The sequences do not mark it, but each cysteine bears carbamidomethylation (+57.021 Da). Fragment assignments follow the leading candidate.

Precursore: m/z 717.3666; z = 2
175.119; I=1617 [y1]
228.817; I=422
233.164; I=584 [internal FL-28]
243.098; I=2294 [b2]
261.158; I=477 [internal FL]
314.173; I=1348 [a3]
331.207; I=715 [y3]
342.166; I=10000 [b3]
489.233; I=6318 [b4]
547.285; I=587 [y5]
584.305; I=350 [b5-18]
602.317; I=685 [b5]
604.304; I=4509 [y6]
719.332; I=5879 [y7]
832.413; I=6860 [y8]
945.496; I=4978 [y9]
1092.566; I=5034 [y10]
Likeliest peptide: [Formyl]-DVVFLLDGSEGVR
Assignment confidence: probable, 90%
Elemental formula: C63H100N16O22 | Calculated mass: 1432.7198 Da | Error: -0.8 ppm | Cleavages seen: 9 of 12 | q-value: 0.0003 | Source protein: Collagen alpha-3(VI) chain (COL6A3, P12111) | Residues: 1029-1041 | Organism: Homo sapiens | Measured neutral mass: 1432.719 Da

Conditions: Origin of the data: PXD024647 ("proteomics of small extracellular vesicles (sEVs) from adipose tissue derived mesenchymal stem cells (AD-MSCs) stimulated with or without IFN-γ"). Sampled organism(s): Homo sapiens. Recorded for this sample: strain: adipose tissue-derived mesenchymal stem cells (passage 4); material: small extracellular vesicles from culture supernatant; treatment: none (control); medium: serum-free advanced DMEM with GlutaMAX; time: 48 h conditioning; extract: ultracentrifugation-enriched small extracellular vesicles, tryptic digest. Protein cleavage by trypsin. The instrument in this experiment was Q Exactive HF.